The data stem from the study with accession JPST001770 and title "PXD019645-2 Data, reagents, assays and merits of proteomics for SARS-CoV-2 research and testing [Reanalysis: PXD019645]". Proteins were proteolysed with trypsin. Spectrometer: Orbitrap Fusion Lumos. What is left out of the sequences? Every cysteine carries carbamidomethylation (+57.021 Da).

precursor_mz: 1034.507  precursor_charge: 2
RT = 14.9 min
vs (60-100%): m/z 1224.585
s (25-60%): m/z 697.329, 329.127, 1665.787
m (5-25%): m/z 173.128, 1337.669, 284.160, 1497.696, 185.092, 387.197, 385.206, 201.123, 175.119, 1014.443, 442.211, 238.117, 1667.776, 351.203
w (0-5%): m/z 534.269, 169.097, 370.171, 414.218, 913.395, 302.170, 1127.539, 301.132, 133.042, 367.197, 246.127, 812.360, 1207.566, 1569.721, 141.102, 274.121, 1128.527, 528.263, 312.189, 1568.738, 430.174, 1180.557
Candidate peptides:
1) SLTTPACLPLTTDYFPDR	0.99
Formula: C92H142N22O30S | Intensity explained: 88% | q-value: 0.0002
Ion assignments:
1224.585 y10
697.329 y5
329.127 internal PAC
1665.787 y14
173.128 a2
1337.669 y11
284.160 b3-18
1497.696 y12
387.197 y3
385.206 b4-18
201.123 b2
175.119 y1
1014.443 y8
442.211 internal PACL
534.269 y4
169.097 internal PA
370.171 y3-17
913.395 y7
302.170 b3
1127.539 y9
133.042 immonium C(cam)
246.127 internal CL-28
812.360 y6
1207.566 y10-17
141.102 internal PA-28
274.121 internal CL
528.263 internal PLTTD
312.189 internal PLT
1568.738 y13
430.174 internal TPAC